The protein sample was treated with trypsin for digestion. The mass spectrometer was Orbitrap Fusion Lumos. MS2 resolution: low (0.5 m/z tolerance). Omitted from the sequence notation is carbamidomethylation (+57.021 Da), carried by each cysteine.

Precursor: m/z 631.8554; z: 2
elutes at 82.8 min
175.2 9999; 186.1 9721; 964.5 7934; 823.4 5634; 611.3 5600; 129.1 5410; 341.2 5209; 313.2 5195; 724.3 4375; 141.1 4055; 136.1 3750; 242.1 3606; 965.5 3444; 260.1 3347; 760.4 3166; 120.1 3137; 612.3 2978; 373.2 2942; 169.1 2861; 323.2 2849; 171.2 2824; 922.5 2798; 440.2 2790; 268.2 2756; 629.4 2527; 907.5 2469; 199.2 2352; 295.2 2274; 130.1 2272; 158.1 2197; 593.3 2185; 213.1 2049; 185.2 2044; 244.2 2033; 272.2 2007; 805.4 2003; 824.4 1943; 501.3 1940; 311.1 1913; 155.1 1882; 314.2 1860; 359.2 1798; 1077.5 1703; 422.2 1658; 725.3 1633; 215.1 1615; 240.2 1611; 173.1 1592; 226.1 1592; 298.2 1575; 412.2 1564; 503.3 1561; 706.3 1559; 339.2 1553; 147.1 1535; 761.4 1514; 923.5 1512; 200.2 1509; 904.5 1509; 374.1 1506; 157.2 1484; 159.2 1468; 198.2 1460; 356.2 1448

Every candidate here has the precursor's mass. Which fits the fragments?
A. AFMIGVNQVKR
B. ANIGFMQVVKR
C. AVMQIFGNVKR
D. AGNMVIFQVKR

Pick B, ANIGFMQVVKR.

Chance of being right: 99%
Fragment annotation: 175.2 [y1+] | 501.3 [y4+] | 629.4 [y5+] | 760.4 [y6+] | 907.5 [y7+] | 964.5 [y8+] | 1077.5 [y9+] | 186.1 [b2+] | 356.2 [b4+] | 503.3 [b5+] | 157.2 [y1-H2O+] | 169.1 [b2-NH3+] | 339.2 [b4-NH3+] | 158.1 [a2+ or y1-NH3+] | 120.1 [F immonium] | 761.4 [y6+ iso1] | 965.5 [y8+ iso1]